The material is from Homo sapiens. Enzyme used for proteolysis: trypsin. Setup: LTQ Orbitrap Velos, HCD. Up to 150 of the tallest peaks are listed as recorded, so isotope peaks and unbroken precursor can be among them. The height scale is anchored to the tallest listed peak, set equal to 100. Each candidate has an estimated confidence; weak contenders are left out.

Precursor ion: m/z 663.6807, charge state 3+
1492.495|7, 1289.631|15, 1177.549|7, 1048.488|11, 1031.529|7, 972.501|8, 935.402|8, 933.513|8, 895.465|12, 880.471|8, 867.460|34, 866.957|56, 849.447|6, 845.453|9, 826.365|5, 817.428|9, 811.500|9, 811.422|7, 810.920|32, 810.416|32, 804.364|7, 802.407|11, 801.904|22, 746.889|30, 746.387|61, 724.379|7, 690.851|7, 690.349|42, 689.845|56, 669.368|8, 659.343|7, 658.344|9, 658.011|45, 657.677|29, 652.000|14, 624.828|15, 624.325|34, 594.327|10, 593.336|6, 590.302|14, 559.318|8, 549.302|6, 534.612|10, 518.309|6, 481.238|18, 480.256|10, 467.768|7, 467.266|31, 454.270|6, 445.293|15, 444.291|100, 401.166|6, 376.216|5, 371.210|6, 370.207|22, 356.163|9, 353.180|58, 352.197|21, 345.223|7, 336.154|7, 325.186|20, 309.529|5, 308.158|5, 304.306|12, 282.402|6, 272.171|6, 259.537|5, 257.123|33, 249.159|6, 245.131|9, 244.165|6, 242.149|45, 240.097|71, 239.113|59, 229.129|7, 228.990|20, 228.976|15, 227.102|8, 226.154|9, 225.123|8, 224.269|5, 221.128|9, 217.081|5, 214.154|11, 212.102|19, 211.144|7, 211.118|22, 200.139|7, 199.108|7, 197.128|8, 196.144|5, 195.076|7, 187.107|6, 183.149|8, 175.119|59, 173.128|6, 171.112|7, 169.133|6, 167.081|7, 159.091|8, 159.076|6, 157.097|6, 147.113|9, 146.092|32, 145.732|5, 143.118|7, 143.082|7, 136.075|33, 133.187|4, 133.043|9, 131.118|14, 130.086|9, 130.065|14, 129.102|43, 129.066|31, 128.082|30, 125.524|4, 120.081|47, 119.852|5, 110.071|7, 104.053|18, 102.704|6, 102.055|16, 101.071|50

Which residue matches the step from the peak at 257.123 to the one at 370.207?
It works out to 113.084, which fits leucine or isoleucine (L/I) (residue mass 113.084).

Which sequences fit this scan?
QQLQLMAQDAFRDVGIR (99%)

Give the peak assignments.
101.071	a_1
104.053	immonium M
120.081	immonium F
129.102	int VG-CO
143.118	int GI-CO
157.097	int VG
171.112	int GI
175.119	y_1
214.154	int QL-CO
229.129	a_2
239.113	b_2-H2O
240.097	b_2-NH3
242.149	int QL
245.131	int LM
257.123	b_2
345.223	y_3
352.197	b_3-H2O
353.180	b_3-NH3
370.207	b_3
371.210	b_3 isotope
444.291	y_4
445.293	y_4 isotope
467.266	y_8++
467.768	y_8++ isotope
480.256	b_4-H2O
481.238	b_4-NH3
559.318	y_5
593.336	b_5-H2O
594.327	b_5-NH3
624.325	y_11++
624.828	y_11++ isotope
657.677	prec-H2O+++
658.011	prec-NH3+++
658.344	prec-NH3+++ isotope
689.845	y_12++
690.349	y_12++ isotope
690.851	y_12++ 2nd isotope
724.379	b_6-H2O
746.387	y_13++
746.889	y_13++ isotope
801.904	y_14-NH3++
802.407	y_14-NH3++ isotope
810.416	y_14++
810.920	y_14++ isotope
811.422	y_14++ 2nd isotope
845.453	y_7-NH3
866.957	y_15++
867.460	y_15++ isotope
1031.529	y_9-NH3

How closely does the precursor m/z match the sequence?
With a calculated m/z of 663.6827, the error comes to -3.0 ppm.